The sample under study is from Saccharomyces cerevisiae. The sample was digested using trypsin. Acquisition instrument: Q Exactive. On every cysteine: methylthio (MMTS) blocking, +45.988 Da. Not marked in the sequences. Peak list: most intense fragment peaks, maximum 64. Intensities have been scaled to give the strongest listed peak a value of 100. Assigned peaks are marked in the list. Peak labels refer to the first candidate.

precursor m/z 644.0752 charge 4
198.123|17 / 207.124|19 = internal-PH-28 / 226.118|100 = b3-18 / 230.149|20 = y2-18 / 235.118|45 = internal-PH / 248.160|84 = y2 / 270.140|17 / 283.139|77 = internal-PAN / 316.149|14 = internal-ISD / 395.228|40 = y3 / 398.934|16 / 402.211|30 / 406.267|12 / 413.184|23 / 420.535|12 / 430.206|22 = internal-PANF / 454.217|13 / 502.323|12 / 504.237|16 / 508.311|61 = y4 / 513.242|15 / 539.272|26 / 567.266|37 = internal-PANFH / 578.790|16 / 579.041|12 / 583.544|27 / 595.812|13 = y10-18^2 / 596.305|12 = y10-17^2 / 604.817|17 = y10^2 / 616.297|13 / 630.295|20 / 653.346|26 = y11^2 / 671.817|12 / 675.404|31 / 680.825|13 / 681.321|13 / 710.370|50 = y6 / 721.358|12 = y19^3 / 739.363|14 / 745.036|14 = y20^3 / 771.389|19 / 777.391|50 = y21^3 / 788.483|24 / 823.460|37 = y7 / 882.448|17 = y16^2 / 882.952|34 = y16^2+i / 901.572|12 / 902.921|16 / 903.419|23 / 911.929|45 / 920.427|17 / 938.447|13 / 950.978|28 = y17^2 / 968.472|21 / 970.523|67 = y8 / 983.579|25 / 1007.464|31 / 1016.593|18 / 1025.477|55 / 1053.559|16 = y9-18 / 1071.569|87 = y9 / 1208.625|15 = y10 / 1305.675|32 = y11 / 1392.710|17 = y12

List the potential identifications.
GSVPANFHGNSLSPHTFISDLFTK (very high, 99%)

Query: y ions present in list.
y2, y3, y4, y6, y7, y8, y9, y10, y11, y12, y16, y17, y19, y20 and y21.

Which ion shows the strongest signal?
m/z 226.118 is assigned as b3-18, that is, the first 3 residues (GSV), charge 1+ after loss of water.

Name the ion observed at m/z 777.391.
Ion y21^3 is the peak at m/z 777.391: the last 21 residues (PANFHGNSLSPHTFISDLFTK), charge 3+.